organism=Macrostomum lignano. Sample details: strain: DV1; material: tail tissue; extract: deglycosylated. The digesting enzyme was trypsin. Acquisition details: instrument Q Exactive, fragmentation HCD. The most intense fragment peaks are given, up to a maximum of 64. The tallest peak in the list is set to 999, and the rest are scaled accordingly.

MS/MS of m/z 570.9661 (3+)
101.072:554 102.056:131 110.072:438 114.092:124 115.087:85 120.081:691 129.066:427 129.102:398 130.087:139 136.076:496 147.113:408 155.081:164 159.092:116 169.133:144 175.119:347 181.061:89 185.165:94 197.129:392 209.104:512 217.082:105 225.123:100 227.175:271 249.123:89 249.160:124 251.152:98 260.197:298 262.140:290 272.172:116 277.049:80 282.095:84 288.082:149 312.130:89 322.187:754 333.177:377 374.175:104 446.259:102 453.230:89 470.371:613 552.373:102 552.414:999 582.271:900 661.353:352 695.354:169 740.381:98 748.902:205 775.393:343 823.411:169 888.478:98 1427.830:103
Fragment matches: y1 at 147.113; y2 at 262.140; y3 at 333.177; y4 at 446.259; y7 at 661.353; y8 at 775.393; y9 at 888.478; b2 at 209.104; b3 at 322.187; b4 at 453.230; b5 at 582.271; b6 at 695.354; b7 at 823.411; y1-H2O at 129.102; y1-NH3 at 130.087; int(LME) at 374.175; immonium Q at 101.072; immonium E at 102.056; immonium H at 110.072
Best candidate: AHLMEIQLNGGTIADK
Probability: 0.99
Modified residues: none | Formula: C73H123N21O24S | Monoisotopic mass: 1709.8771 Da | Precursor error: -0.3 ppm | Intensity explained: 48% | Bond coverage: 12 of 15 | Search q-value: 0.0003 | Observed mass: 1709.876 Da